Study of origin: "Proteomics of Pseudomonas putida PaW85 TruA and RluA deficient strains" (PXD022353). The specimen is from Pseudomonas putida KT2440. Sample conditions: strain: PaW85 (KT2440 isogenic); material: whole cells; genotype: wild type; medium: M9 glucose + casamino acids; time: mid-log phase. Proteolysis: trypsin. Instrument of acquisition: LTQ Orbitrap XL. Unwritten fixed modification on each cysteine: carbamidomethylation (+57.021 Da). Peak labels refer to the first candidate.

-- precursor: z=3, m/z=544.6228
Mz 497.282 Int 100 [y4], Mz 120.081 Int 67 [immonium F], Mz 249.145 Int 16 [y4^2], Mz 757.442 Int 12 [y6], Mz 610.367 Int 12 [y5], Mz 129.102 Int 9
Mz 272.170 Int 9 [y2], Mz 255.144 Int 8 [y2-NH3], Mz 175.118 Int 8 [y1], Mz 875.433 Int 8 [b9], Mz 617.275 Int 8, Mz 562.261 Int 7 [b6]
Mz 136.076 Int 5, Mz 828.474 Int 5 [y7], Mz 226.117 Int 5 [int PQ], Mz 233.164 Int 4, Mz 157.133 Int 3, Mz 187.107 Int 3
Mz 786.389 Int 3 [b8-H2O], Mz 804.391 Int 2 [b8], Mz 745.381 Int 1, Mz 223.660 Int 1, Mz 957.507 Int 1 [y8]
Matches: {"FGSAQALEAFLPQPR": 0.99}
PTMs: none; Chemical formula: C75H114N20O21; Precursor error: -0.1 ppm; Share of listed intensity explained: 88%; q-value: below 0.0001; Protein match: DNA-3-methyladenine glycosylase I (PP_1642, Q88MD1); Organism: Pseudomonas putida; Observed mass: 1630.847 Da; Stretches of unproven order: F1-A6, P12-Q13